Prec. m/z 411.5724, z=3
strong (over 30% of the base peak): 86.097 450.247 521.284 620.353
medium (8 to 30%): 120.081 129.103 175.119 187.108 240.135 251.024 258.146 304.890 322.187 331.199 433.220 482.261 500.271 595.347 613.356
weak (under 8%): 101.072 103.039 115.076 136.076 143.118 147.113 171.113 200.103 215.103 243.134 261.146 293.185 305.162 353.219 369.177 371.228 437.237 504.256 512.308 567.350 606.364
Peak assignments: y1 (175.119), y2 (322.187), y3 (450.247), y4 (521.284), y4++ (261.146), y5 (620.353), b2 (258.146), b4 (500.271), b5 (613.356), y2-NH3 (305.162), y3-NH3 (433.220), y4-NH3 (504.256), b2-H2O (240.135), b3-H2O (369.177), b4-H2O (482.261), b5-H2O (595.347), VA-CO internal (143.118), VA internal (171.113), AQ internal (200.103), EL internal (243.134), KEL-H2O internal (353.219), KEL internal (371.228), immonium L/I (86.097), immonium Q (101.072), immonium F (120.081)
What it could be: {"EKELLVAQFR": "firm, 99%"}
PTMs: none
Molecular formula: C56H93N15O16
Error: +2.3 ppm
Share of listed intensity explained: 78%

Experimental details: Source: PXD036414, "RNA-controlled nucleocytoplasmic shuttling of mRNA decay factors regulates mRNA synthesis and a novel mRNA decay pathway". The sample was taken from Saccharomyces cerevisiae. Conditions of this sample: treatment: anti-FLAG pull-down (bait Xrn1-FLAG); extract: SDS-PAGE in-gel tryptic digest. Cleavage enzyme: trypsin. The instrument was Q Exactive, and the fragmentation method was HCD.